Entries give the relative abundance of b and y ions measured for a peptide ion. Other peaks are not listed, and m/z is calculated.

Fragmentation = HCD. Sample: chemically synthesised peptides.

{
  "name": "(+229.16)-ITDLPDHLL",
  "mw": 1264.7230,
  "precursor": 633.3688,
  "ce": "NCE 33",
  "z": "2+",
  "data": {"245.186": [6, "y2"], "343.254": [5, "b1"], "382.245": [8, "y3"], "444.302": [2, "b2"], "497.272": [65, "y4"], "511.279": [100, "b7++"], "559.329": [37, "b3"], "567.821": [23, "b8++"], "594.325": [5, "y5"], "672.413": [31, "b4"], "707.409": [7, "y6"], "769.466": [1, "b5"], "884.493": [65, "b6"], "1021.552": [5, "b7"]}
}

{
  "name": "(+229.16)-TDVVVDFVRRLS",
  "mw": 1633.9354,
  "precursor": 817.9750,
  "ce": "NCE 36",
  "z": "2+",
  "data": {"331.218": [14, "b1"], "375.235": [24, "y3"], "389.240": [11, "y6++"], "446.245": [84, "b2"], "545.313": [25, "b3"], "595.356": [56, "y10++"], "630.861": [9, "b9++"], "644.382": [24, "b4"], "652.870": [5, "y11++"], "708.912": [26, "b10++"], "743.450": [21, "b5"], "765.454": [16, "b11++"], "777.473": [87, "y6"], "858.477": [100, "b6"], "892.500": [7, "y7"], "991.568": [6, "y8"], "1005.545": [4, "b7"], "1090.637": [8, "y9"], "1104.614": [4, "b8"], "1189.705": [20, "y10"], "1260.715": [6, "b9"]}
}

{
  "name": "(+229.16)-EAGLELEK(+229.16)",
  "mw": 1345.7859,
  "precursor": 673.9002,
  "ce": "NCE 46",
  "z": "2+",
  "data": {"359.213": [100, "b1"], "376.276": [54, "y1"], "430.250": [48, "b2"], "459.279": [9, "y6++"], "487.271": [86, "b3"], "505.318": [27, "y2"], "600.355": [50, "b4"], "618.402": [18, "y3"], "729.398": [58, "b5"], "747.445": [9, "y4"], "842.482": [9, "b6"], "860.529": [3, "y5"], "917.551": [5, "y6"], "971.525": [5, "b7"], "988.588": [6, "y7"]}
}

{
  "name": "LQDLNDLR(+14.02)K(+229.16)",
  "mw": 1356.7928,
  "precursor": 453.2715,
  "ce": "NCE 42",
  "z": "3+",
  "data": {"242.150": [7, "b2"], "273.700": [4, "y2++"], "330.242": [100, "y3++"], "357.177": [5, "b3"], "376.276": [52, "y1"], "387.755": [7, "y4++"], "444.777": [12, "y5++"], "501.319": [26, "y6++"], "558.832": [26, "y7++"], "622.862": [8, "y8++"]}
}

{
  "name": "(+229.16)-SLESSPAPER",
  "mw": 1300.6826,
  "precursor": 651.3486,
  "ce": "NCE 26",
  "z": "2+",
  "data": {"175.119": [100, "y1"], "317.202": [29, "b1"], "401.214": [20, "y3"], "430.286": [19, "b2"], "559.329": [73, "b3"], "569.304": [25, "y5"], "646.361": [19, "b4"], "656.336": [15, "y6"], "733.393": [45, "b5"], "743.368": [71, "y7"], "872.411": [23, "y8"], "901.483": [89, "b7"], "985.495": [22, "y9"], "1127.578": [63, "b9"]}
}

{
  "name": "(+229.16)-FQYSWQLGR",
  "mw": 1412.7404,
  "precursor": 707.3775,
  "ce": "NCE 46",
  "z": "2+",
  "data": {"175.119": [71, "y1"], "232.140": [22, "y2"], "345.224": [17, "y3"], "377.239": [62, "b1"], "473.283": [10, "y4"], "505.297": [100, "b2"], "659.362": [12, "y5"], "668.361": [55, "b3"], "746.394": [15, "y6"], "755.393": [72, "b4"], "909.458": [10, "y7"], "941.472": [8, "b5"], "1037.516": [9, "y8"]}
}

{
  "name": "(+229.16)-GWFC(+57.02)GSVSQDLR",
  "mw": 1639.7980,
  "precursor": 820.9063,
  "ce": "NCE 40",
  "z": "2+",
  "data": {"175.119": [23, "y1"], "287.192": [17, "b1"], "288.203": [100, "y2"], "403.230": [3, "y3"], "473.271": [15, "b2"], "531.289": [2, "y4"], "618.321": [3, "y5"], "620.339": [10, "b3"], "717.389": [2, "y6"], "780.370": [6, "b4"], "804.421": [1, "y7"], "837.392": [7, "b5"], "861.442": [5, "y8"], "924.424": [13, "b6"], "1021.473": [5, "y9"], "1023.492": [8, "b7"], "1110.524": [3, "b8"], "1168.542": [6, "y10"], "1238.583": [2, "b9"], "1353.609": [13, "b10"], "1354.621": [9, "y11"], "1466.694": [3, "b11"]}
}

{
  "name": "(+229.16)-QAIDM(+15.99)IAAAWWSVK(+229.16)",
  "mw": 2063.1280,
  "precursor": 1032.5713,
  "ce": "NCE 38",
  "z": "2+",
  "data": {"358.229": [81, "b1"], "376.276": [100, "y1"], "429.266": [82, "b2"], "475.344": [36, "y2"], "542.350": [44, "b3"], "562.376": [64, "y3"], "657.377": [100, "b4"], "748.456": [45, "y4"], "804.412": [17, "b5"], "917.496": [10, "b6"], "934.535": [32, "y5"], "988.534": [8, "b7"], "1005.572": [21, "y6"], "1059.571": [10, "b8"], "1076.609": [14, "y7"], "1130.608": [12, "b9"], "1147.646": [19, "y8"], "1260.730": [6, "y9"], "1316.687": [2, "b10"]}
}

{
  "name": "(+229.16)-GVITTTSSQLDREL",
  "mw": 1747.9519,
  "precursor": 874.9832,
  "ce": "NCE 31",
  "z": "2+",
  "data": {"261.145": [2, "y2"], "287.192": [6, "b1"], "417.246": [100, "y3"], "532.273": [6, "y4"], "600.392": [44, "b4"], "645.357": [5, "y5"], "701.440": [22, "b5"], "744.915": [24, "b12++"], "773.415": [4, "y6"], "802.487": [15, "b6"], "809.436": [24, "b13++"], "889.519": [12, "b7"], "947.479": [11, "y8"], "976.551": [7, "b8"], "1048.527": [10, "y9"], "1104.610": [10, "b9"], "1149.575": [26, "y10"], "1217.694": [5, "b10"], "1332.721": [23, "b11"], "1363.706": [2, "y12"]}
}

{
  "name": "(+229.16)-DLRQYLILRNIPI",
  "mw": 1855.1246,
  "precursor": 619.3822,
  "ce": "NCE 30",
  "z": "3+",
  "data": {"229.155": [35, "y2"], "307.695": [16, "b3++"], "345.197": [61, "b1"], "371.724": [5, "b4++"], "453.256": [3, "b5++"], "509.798": [7, "b6++"], "566.340": [6, "b7++"], "614.382": [11, "b3"], "622.882": [6, "b8++"], "699.933": [3, "y11++"], "700.932": [3, "b9++"], "725.467": [5, "y6"], "756.475": [100, "y12++"], "757.954": [4, "b10++"], "814.496": [11, "b11++"], "838.551": [4, "y7"], "951.635": [3, "y8"], "1114.698": [3, "y9"], "1242.757": [4, "y10"]}
}

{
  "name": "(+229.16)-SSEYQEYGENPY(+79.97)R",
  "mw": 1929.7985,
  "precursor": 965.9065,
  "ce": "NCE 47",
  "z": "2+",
  "data": {"175.119": [83, "y1"], "317.202": [48, "b1"], "404.234": [31, "b2"], "418.149": [6, "y2"], "515.201": [36, "y3"], "533.277": [100, "b3"], "629.244": [14, "y4"], "696.340": [33, "b4"], "815.308": [5, "y6"], "824.399": [28, "b5"], "953.441": [22, "b6"], "978.372": [6, "y7"], "1116.505": [4, "b7"]}
}